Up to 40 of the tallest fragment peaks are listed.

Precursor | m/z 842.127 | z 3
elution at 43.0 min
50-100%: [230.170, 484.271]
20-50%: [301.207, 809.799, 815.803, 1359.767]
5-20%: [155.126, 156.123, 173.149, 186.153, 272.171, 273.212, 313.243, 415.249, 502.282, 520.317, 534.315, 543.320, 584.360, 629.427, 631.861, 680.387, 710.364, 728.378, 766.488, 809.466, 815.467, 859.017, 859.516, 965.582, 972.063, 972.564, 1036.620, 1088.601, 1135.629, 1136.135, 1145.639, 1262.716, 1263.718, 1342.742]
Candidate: [TMT6plex]-ANS[Phospho]PEK[TMT6plex]PPEAGAAHK[TMT6plex]PR [0.99]
Mods: a TMT 6/10/11-plex tag on the N-terminus, phosphorylation on S3, a TMT 6/10/11-plex tag on K6 and a TMT 6/10/11-plex tag on K15 | Formula: C99[13C]12H182N28[15N]3O33P | Calculated monoisotopic mass: 2523.3568 Da | Cleavages seen: 11 of 16 | From protein: Leucine-rich repeat and WD repeat-containing protein 1 (LRWD1, Q9UFC0) | Residues: 210-226 | Residues whose order the peaks leave open: P4-E5, P8-E9, G11-A13, P16-R17
Annotation: 230.170 (whole tag); 272.171 (y2); 273.212 (a1); 301.207 (b1); 415.249 (b2); 484.271 (b3-H3PO4); 534.315 (b6-H3PO4²⁺); 584.360 (int(PEK[TMT6plex])); 629.427 (y3); 631.861 (y10²⁺); 680.387 (y11²⁺); 710.364 (b5-H3PO4); 766.488 (y4); 809.466 (p-H3PO4³⁺); 859.017 (y12²⁺); 859.516 (y12²⁺ isotope); 965.582 (y7); 972.063 (y14²⁺); 972.564 (y14²⁺ isotope); 1036.620 (y8); 1262.716 (y10); 1263.718 (y10 isotope); 1342.742 (y11-NH3); 1359.767 (y11)

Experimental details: Sample from Homo sapiens. Sample conditions: material: biliary tract cancer cells; strain: KKU-100; time: 15 min; extract: Fe(III)-IMAC phosphopeptide enrichment. The protease used was trypsin. Instrument of acquisition: Q Exactive.